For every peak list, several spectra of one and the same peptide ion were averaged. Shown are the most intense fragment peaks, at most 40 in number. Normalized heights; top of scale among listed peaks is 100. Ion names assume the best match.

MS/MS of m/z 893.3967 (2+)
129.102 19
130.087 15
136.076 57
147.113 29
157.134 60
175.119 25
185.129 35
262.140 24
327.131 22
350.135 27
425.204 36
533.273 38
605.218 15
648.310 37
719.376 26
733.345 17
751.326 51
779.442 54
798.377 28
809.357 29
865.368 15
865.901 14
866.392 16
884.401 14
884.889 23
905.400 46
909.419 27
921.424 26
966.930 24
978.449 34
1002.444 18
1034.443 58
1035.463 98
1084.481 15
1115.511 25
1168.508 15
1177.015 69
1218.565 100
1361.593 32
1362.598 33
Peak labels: 147.113 = y1, 262.140 = y2, 425.204 = y3, 751.326 = y6, 865.368 = y7, 978.449 = y8, 648.310 = b6, 921.424 = b8, 1035.463 = b9, 1361.593 = b12, 129.102 = y1-18, 130.087 = y1-17, 884.889 = p-17^2, 327.131 = int(PND), 605.218 = int(PNDYD), 136.076 = imm Y, 1362.598 = b12 13C
Possible sequences: {"RFGATDC(cam)INPNDYDK": "high, 99%"}
Monoisotopic mass: 1784.7788 Da; Explained intensity: 42%; Protein match: S-(hydroxymethyl)glutathione dehydrogenase (frmA, P25437); Residues: 229-243; Taxon: Escherichia coli

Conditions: organism=Escherichia coli. For these spectra the fragmentation method was HCD.